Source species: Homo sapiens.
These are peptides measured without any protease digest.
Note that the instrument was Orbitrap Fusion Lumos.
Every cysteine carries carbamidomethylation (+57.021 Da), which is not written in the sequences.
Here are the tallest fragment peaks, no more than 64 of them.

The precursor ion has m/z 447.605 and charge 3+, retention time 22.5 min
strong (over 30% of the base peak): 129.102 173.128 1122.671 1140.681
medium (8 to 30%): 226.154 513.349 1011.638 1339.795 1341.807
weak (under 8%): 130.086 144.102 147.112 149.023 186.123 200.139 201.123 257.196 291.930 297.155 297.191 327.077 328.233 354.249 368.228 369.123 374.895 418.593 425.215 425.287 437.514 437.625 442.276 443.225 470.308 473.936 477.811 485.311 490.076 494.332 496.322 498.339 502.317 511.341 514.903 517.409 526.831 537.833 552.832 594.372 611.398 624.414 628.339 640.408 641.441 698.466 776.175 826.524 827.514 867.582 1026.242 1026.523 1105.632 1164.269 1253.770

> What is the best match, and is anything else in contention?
{"SIEGKQGKPRLK": "99%"}

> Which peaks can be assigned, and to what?
y1-H2O+ 129.102, y1-NH3+ 130.086, y1+ 147.112, a2+ 173.128, int GK 186.123, y3-NH3++ 200.139, b2+ 201.123, int KP 226.154, y11+++ 418.593, int KQGK 442.276, int EGKQ 443.225, y8++ 477.811, y4-NH3+ 496.322, y4+ 513.349, y5-NH3+ 624.414, y5+ 641.441, y6+ 698.466, y7+ 826.524, y9+ 1011.638, y10-H2O+ 1122.671, y10+ 1140.681, y11+ 1253.770